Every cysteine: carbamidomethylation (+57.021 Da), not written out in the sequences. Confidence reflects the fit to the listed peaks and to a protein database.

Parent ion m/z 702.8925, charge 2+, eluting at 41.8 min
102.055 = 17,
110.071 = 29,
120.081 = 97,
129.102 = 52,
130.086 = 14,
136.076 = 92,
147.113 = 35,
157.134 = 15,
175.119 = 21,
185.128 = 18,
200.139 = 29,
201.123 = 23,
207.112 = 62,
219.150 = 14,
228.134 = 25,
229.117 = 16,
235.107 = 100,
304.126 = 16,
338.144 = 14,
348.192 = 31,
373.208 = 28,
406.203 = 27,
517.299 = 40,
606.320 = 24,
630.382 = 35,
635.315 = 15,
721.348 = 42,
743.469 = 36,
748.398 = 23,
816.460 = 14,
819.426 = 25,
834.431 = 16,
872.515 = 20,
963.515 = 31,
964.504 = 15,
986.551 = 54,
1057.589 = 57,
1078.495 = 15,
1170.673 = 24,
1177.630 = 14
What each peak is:
147.113 y1+
517.299 y5+
630.382 y6+
743.469 y7+
872.515 y8+
986.551 y9+
1057.589 y10+
1170.673 y11+
235.107 b2+
348.192 b3+
129.102 y1-H2O+
130.086 y1-NH3+
207.112 a2+
157.134 internal AL-CO
185.128 internal AL
102.055 Imm-E
136.076 Imm-Y
Shortlist:
1. YALANELLGDVVK - 99%
Calculated mass: 1403.7660 Da; Intensity explained: 55%; Bond coverage: 8 of 12; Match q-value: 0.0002; Precursor neutral mass: 1403.770 Da

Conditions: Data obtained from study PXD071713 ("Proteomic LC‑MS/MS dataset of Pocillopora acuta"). The sample was prepared from Pocillopora acuta. The sample: material: whole larvae (pool of 10); time: stage 4 settler. The proteins had been digested by trypsin. MS/MS on Q Exactive HF, fragmentation by HCD.